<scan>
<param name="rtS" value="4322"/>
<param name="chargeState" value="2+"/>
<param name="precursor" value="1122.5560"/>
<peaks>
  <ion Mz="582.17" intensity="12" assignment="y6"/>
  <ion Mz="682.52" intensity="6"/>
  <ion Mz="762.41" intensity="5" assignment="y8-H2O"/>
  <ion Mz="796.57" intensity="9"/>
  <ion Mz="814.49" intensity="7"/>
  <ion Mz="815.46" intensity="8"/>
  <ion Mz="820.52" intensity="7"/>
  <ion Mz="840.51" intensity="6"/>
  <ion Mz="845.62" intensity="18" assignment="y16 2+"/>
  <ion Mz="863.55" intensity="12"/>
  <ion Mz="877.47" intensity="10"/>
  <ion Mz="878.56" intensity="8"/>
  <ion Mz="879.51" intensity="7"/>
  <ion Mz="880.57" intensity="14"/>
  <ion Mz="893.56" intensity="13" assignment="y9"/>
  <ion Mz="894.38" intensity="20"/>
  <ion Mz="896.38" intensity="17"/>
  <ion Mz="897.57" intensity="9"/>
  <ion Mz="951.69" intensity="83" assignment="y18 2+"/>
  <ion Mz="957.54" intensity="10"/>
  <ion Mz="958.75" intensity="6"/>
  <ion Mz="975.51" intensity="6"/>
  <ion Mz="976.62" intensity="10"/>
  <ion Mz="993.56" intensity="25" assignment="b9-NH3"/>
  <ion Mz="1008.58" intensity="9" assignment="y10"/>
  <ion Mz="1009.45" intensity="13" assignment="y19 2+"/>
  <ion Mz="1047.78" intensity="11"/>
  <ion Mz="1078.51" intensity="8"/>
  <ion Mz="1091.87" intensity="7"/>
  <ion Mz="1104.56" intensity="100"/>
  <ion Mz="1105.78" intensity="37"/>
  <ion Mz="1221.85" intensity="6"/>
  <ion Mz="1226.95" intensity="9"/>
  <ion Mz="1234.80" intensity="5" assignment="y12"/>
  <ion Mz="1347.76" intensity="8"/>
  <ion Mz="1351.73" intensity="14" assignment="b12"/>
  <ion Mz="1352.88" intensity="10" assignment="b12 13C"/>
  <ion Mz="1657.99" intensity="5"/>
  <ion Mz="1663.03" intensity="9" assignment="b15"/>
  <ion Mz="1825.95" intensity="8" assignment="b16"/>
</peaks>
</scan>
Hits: {"NLDPDVAERPEDLVVYGGTGK": "highly likely, 90%"}
Calculated mass: 2243.1070 Da; Bond coverage: 8 of 20; Neutral mass: 2243.097 Da; Order not shown by the fragments: N1-L2, P4-D5, V6-R9, P10-E11, L13-V15, G17-K21

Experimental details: The sample originates from Myxococcus xanthus DK 1622. Sample details: strain: DK1622; material: colony cells from interaction zone; medium: CTT agar (1.5%); pairing: wild type with wild type (non-boundary); genotype: wild type. The peptides result from digestion with trypsin. Spectra from LTQ Orbitrap Velos, fragmentation method CID. MS2 resolution: low (0.5 m/z tolerance).